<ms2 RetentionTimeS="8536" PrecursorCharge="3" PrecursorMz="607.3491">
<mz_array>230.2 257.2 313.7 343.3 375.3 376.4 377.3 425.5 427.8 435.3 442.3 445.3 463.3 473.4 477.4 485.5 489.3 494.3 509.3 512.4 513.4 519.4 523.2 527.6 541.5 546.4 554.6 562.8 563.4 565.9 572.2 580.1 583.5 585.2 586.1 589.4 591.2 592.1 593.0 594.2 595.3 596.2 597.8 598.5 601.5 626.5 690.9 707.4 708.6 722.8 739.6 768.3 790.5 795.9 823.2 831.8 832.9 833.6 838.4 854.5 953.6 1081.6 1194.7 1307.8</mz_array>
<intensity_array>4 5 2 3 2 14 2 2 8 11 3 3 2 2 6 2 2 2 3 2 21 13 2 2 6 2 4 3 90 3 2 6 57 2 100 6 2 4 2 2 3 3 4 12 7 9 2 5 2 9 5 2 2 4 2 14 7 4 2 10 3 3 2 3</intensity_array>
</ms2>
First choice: [TMT6plex]-FC[Carbamidomethyl]GLM[Oxidation]VQLLHK[TMT6plex]
Chance of being right: 99%
Alternative assignments: none
Modified residues: a TMT 6/10/11-plex tag on the N-terminus, carbamidomethylation on C2, oxidation on M5 and a TMT 6/10/11-plex tag on K11
Elemental formula: C77[13C]8H140N18[15N]2O19S2
Monoisotopic mass: 1819.0254 Da
Explained intensity: 25%
Cleavages seen: 8 of 10
Protein: Ribosomal RNA small subunit methyltransferase NEP1 (EMG1, Q92979)
Location: 133-143
Organism: Homo sapiens
Identified fragments:
y2++	257.2
y1	376.4
b1	377.3
b5++	427.8
b6++	477.4
a2	509.3
y2	513.4
b2-H2O	519.4
b7++	541.5
b8++	597.8
y3	626.5
b4	707.4
b4 isotope	708.6
y10++ or b10++	722.8
y4	739.6
b5	854.5
b6	953.6
b7	1081.6
b8	1194.7
b9	1307.8

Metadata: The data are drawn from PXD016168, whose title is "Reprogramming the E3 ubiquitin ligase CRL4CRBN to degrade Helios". The analysed material came from Homo sapiens. Recorded for this sample: run type: fraction series; strain: Jurkat; material: cells; health: T-cell acute lymphoblastic leukemia cell line; time: 4 hours; tmt channels: vehicle (DMSO) x3, ALV1 1 µM, ALV2 1 µM; fraction: 16. Digestion was done with trypsin. Fragmentation by CID; spectra measured on Orbitrap Fusion Lumos. Fragment tolerance: 0.5 m/z.